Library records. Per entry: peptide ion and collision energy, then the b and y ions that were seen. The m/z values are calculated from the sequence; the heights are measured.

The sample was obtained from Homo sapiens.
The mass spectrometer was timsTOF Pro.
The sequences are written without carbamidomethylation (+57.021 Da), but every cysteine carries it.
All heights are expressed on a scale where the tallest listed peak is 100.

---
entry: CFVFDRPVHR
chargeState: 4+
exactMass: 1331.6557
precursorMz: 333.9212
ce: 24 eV
moz: [508.30, 463.75, 407.17, 332.70, 312.18, 308.11]
intensity: [52, 100, 43, 41, 17, 50]
label: ["y4", "y7^2", "b3", "y5^2", "y2", "b2"]

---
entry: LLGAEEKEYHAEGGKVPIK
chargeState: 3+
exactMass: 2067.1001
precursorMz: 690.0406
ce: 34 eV
moz: [1198.66, 1033.52, 978.02, 921.47, 898.54, 806.90, 792.92, 728.40, 714.34, 357.25]
intensity: [17, 19, 40, 67, 71, 100, 97, 93, 21, 84]
label: ["y11", "b9", "y18^2", "y17^2", "y9", "b15^2", "y14^2", "y13^2", "b13^2", "y3"]

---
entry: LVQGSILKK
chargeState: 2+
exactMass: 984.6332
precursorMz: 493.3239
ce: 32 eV
moz: [872.56, 839.53, 773.49, 645.43, 598.36, 588.41, 501.38, 398.24, 388.29, 341.22, 275.21]
intensity: [33, 17, 59, 100, 29, 27, 44, 10, 40, 20, 52]
label: ["y8", "b8", "y7", "y6", "b6", "y5", "y4", "b4", "y3", "b3", "y2"]

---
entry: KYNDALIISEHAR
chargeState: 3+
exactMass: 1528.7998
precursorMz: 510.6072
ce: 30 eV
moz: [1124.61, 938.54, 825.46, 818.44, 712.37, 705.36, 701.36, 678.35, 599.29, 592.27, 574.30, 521.24, 512.26, 509.78, 413.23, 406.21, 383.21, 356.69, 300.15, 296.64, 292.17, 246.16]
intensity: [5, 7, 14, 19, 63, 32, 6, 11, 100, 20, 5, 16, 20, 14, 16, 13, 7, 14, 11, 20, 15, 9]
label: ["y10", "y8", "y7", "b7", "y6", "b6", "y12^2", "b12^2", "y5", "b5", "b10^2", "b4", "y4", "b9^2", "y7^2", "b3", "y3", "y6^2", "y5^2", "b5^2", "b2", "y2"]

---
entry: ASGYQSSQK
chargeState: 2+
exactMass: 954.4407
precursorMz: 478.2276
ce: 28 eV
moz: [884.41, 797.38, 740.36, 594.25, 577.29, 449.24, 379.16, 362.20, 275.17]
intensity: [29, 100, 31, 12, 84, 97, 41, 48, 21]
label: ["y8", "y7", "y6", "b6", "y5", "y4", "b4", "y3", "y2"]

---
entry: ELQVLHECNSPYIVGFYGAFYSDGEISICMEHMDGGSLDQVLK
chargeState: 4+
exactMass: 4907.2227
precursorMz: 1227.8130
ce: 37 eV
moz: [1663.25, 1613.71, 1511.67, 1470.67, 1430.14, 1366.11, 1292.57, 1288.10, 1244.59, 1211.04, 1210.55, 1167.52, 1163.05, 1110.01, 1089.52, 1081.50, 1054.00, 1025.49, 1016.98, 960.44, 943.96, 916.92, 916.51, 870.42, 841.91, 792.38, 735.84, 371.19]
intensity: [21, 40, 64, 40, 46, 39, 65, 46, 32, 60, 69, 22, 14, 22, 51, 10, 67, 11, 37, 49, 52, 61, 10, 100, 34, 66, 21, 57]
label: ["y30^2", "y29^2", "y27^2", "b12", "y26^2", "y24^2", "y23^2", "b22^2", "b21^2", "y22^2", "b10", "y21^2", "b20^2", "y20^2", "b19^2", "y19^2", "b18^2", "b17^2", "y18^2", "y17^2", "b16^2", "y16^2", "y9", "b15^2", "b14^2", "b13^2", "b12^2", "b3"]

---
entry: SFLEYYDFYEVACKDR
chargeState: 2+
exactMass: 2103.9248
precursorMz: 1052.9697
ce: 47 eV
moz: [1302.58, 1187.55, 1065.46, 1040.48, 918.39, 877.42, 803.36, 748.38, 649.31, 640.30, 578.27, 477.23, 418.24, 348.19, 290.15, 235.11]
intensity: [24, 27, 30, 44, 33, 100, 57, 52, 37, 25, 76, 76, 30, 65, 64, 73]
label: ["y10", "y9", "b8", "y8", "b7", "y7", "b6", "y6", "y5", "b5", "y4", "b4", "y3", "b3", "y2", "b2"]

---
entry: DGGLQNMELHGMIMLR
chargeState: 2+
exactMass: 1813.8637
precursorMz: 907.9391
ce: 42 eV
moz: [1640.76, 1396.63, 1344.66, 1230.62, 1152.51, 1099.58, 1095.49, 970.53, 958.43, 857.45, 845.35, 720.39, 716.30, 663.37, 585.26, 532.33, 471.22, 419.24, 343.16, 288.20]
intensity: [9, 34, 11, 61, 17, 38, 49, 26, 9, 61, 43, 78, 18, 43, 46, 66, 100, 31, 35, 53]
label: ["b15", "b13", "y11", "y10", "b11", "y9", "b10", "y8", "b9", "y7", "b8", "y6", "b7", "y5", "b6", "y4", "b5", "y3", "b4", "y2"]

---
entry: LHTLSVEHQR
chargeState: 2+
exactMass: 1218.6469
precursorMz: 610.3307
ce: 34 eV
moz: [969.51, 868.46, 755.38, 552.31, 440.24, 352.20, 251.15]
intensity: [77, 100, 44, 12, 21, 52, 69]
label: ["y8", "y7", "y6", "b5", "y3", "b3", "b2"]

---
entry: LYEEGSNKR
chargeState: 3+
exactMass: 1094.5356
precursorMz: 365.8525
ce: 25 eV
moz: [819.40, 690.35, 561.31, 504.29, 417.26, 410.20, 303.21]
intensity: [18, 48, 100, 16, 40, 72, 38]
label: ["y7", "y6", "y5", "y4", "y3", "y7^2", "y2"]

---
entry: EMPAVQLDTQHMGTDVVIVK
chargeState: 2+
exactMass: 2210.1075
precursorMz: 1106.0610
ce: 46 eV
moz: [1555.81, 1442.73, 1226.66, 985.47, 884.42, 830.50, 769.39, 672.43, 656.31, 557.40, 528.25, 458.33, 429.18, 359.27, 261.09, 246.18]
intensity: [17, 51, 16, 64, 17, 54, 31, 33, 31, 100, 77, 16, 76, 54, 69, 74]
label: ["y14", "y13", "y11", "b9", "b8", "y8", "b7", "y6", "b6", "y5", "b5", "y4", "b4", "y3", "b2", "y2"]

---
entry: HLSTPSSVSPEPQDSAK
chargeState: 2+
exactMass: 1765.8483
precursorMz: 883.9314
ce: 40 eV
moz: [1429.68, 1328.63, 958.45, 896.45, 871.42, 809.42, 710.35, 645.32, 548.27, 536.28, 439.23, 420.21, 338.18, 305.18, 251.15]
intensity: [54, 44, 14, 35, 44, 40, 54, 59, 65, 84, 25, 100, 76, 55, 59]
label: ["y14", "y13", "y9", "b9", "y8", "b8", "b7", "y6", "y5", "b5", "b4", "y4", "b3", "y3", "b2"]

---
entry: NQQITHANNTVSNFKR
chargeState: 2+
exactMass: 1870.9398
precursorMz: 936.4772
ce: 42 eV
moz: [1629.85, 1287.66, 1150.60, 1122.53, 1079.56, 907.44, 851.47, 793.40, 750.43, 722.36, 651.36, 585.30, 564.33, 484.25, 450.28, 371.17, 243.11]
intensity: [25, 52, 24, 28, 42, 52, 48, 25, 52, 80, 76, 28, 61, 61, 35, 100, 55]
label: ["y14", "y11", "y10", "b10", "y9", "b8", "y7", "b7", "y6", "b6", "y5", "b5", "y4", "b4", "y3", "b3", "b2"]

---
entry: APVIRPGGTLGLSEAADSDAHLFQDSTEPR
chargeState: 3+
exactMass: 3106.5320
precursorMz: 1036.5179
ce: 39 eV
moz: [1420.69, 1418.69, 1260.13, 1229.59, 1202.62, 1138.59, 1092.53, 1065.05, 1019.60, 1008.51, 988.44, 979.45, 939.98, 832.38, 751.85, 708.33, 704.32, 674.88, 650.82, 615.30, 610.36, 589.29, 537.35, 502.26, 272.17]
intensity: [15, 37, 58, 33, 52, 18, 79, 57, 18, 88, 46, 39, 49, 15, 94, 78, 45, 96, 79, 61, 78, 72, 15, 100, 81]
label: ["y27^2", "b28^2", "b25^2", "y10", "b24^2", "b23^2", "y9", "b22^2", "b11", "b21^2", "y18^2", "y8", "b20^2", "y7", "y13^2", "y12^2", "y6", "b14^2", "y11^2", "y10^2", "b13^2", "y5", "b5", "y4", "y2"]